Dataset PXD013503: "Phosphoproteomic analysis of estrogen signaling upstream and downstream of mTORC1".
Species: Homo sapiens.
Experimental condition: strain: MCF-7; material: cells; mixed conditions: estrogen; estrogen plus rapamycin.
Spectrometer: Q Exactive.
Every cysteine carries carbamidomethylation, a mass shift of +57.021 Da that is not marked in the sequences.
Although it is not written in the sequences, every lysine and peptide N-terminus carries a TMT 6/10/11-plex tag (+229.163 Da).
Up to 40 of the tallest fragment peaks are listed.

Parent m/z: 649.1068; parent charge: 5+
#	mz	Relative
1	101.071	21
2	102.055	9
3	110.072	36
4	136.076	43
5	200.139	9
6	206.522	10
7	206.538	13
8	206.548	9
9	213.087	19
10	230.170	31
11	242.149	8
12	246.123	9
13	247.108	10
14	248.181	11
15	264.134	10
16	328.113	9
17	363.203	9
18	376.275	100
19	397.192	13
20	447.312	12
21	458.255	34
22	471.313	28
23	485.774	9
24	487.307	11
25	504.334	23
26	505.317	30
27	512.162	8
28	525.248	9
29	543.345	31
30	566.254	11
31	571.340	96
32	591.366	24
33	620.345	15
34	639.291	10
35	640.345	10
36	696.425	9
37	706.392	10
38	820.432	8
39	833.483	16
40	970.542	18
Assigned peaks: none made
Peptide matches: no reliable match
Precursor neutral mass: 3240.498 Da